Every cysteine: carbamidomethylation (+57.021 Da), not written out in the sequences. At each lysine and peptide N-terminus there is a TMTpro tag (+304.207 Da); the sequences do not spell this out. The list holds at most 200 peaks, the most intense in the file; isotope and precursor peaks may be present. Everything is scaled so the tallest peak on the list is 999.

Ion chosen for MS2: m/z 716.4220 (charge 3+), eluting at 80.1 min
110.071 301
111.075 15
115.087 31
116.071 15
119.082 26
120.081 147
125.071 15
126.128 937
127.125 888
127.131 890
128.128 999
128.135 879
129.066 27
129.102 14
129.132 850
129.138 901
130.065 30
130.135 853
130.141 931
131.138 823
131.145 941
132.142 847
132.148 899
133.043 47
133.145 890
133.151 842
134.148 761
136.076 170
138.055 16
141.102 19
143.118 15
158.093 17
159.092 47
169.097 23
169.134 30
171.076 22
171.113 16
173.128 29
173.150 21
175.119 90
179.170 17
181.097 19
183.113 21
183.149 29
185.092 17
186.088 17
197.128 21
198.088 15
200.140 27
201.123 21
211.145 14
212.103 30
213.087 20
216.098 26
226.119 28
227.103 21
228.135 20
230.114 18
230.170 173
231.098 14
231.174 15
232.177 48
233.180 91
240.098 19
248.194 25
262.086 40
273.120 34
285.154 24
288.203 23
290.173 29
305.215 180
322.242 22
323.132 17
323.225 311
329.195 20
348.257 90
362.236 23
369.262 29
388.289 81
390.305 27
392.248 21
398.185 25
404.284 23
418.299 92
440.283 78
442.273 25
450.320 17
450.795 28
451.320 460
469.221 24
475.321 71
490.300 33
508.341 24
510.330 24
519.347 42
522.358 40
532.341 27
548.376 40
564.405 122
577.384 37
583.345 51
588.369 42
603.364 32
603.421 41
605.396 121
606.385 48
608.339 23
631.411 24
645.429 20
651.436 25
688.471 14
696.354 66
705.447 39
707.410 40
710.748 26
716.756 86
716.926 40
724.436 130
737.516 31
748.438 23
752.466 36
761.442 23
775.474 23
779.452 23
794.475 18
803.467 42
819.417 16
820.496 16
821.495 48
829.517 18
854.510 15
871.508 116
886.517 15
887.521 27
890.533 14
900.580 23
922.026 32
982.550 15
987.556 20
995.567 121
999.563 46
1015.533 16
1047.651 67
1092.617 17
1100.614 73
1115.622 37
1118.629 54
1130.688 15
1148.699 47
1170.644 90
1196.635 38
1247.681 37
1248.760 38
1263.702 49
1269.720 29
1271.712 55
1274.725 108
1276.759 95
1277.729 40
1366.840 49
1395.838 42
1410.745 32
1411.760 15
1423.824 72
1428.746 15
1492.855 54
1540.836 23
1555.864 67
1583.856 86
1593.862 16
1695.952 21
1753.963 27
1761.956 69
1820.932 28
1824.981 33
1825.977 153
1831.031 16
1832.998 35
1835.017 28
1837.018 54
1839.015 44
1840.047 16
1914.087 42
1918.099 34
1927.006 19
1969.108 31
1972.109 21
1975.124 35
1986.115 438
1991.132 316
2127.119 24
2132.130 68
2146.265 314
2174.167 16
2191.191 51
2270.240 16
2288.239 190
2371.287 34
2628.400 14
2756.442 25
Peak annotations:
y1 +K: 451.32
y2 +I: 564.41
y3 +C: 724.44
y4 +F: 871.51
y5 +Q: 999.56
y6 +T: 1100.61
y7 +F: 1247.68
y8 +Y: 1410.75
b1 +K: 737.52
b1^2: 369.26
b2 +Y: 900.58
b2^2: 450.80
b3 +F: 1047.65
b4 +T: 1148.70
b5 +Q: 1276.76
b6 +F: 1423.82
b7 +C: 1583.86
y3-17: 707.41
b4-18: 1130.69
a5: 1248.76
a6: 1395.84
a7: 1555.86
precursor-17^3: 710.75
imm. F: 120.08
imm. C(cam): 133.04
imm. Y: 136.08
tag ion: 305.22
tag reporter: 126.13
tag reporter: 127.13
tag reporter: 127.13
tag reporter: 128.13
tag reporter: 128.14
tag reporter: 129.13
tag reporter: 129.14
tag reporter: 130.14
tag reporter: 130.14
tag reporter: 131.14
tag reporter: 131.15
tag reporter: 132.14
tag reporter: 132.15
tag reporter: 133.15
tag reporter: 133.15
tag reporter: 134.15
y8 13C: 1411.76
Hits:
  KYFTQFCIK | high
Matched intensity: 70%; Cleavages seen: 8 of 8; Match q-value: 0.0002; Measured neutral mass: 2146.244 Da

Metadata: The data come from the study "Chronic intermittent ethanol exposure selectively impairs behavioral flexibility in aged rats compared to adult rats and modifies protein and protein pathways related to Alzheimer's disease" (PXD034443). This one is from Rattus norvegicus. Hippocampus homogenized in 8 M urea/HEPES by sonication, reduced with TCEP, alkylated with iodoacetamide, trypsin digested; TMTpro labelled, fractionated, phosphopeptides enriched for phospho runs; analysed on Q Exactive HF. Enzymatic digestion was performed using trypsin. Mass spectrometer used: Q Exactive HF.